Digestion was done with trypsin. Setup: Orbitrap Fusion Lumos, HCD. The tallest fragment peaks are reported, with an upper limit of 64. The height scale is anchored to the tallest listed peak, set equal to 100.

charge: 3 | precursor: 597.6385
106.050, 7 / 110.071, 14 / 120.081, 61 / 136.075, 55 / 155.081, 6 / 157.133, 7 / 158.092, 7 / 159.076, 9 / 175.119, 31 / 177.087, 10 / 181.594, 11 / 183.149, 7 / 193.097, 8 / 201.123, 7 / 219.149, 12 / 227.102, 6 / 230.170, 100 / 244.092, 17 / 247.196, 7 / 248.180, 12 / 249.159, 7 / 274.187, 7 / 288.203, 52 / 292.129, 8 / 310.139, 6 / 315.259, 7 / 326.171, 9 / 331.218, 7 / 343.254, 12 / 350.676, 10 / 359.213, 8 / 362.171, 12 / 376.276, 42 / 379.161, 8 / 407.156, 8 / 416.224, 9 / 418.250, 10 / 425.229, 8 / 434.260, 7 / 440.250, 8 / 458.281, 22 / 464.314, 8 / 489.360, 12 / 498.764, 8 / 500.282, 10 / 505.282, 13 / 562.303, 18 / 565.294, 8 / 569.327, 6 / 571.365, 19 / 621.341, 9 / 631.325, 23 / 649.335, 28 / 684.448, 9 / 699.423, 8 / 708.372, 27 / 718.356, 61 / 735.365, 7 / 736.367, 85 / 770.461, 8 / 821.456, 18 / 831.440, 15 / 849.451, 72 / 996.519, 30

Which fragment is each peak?
y1 106.050, F immonium 120.081, Y immonium 136.075, y2-H2O 159.076, y2 177.087, internal SI 201.123, whole tag 230.170, internal DAG 244.092, internal AGY 292.129, internal FVD 362.171, internal DAGY 407.156, b2 418.250, b3 505.282, b4 562.303, a5 621.341, b5-H2O 631.325, b5 649.335, a6 708.372, b6-H2O 718.356, b6 736.367, a7 821.456, b7-H2O 831.440, b7 849.451, b8 996.519

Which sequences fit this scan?
[TMT6plex]-STSGSSIFVDAGYLAS - confident, 99%

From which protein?
Carbonyl reductase [NADPH] 2 (CBR2, Q29529), residues 229 to 244; the same sequence is also encoded elsewhere (other genes: 3).

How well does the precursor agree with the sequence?
Calculation gives m/z 597.6385, hence an error of 0.0 ppm.

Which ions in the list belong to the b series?
b2, b3, b4, b5, b6, b7 and b8.

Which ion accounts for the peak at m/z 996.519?
The annotation at m/z 996.519 is b8, which stands for the first 8 residues (STSGSSIF), charge 1+.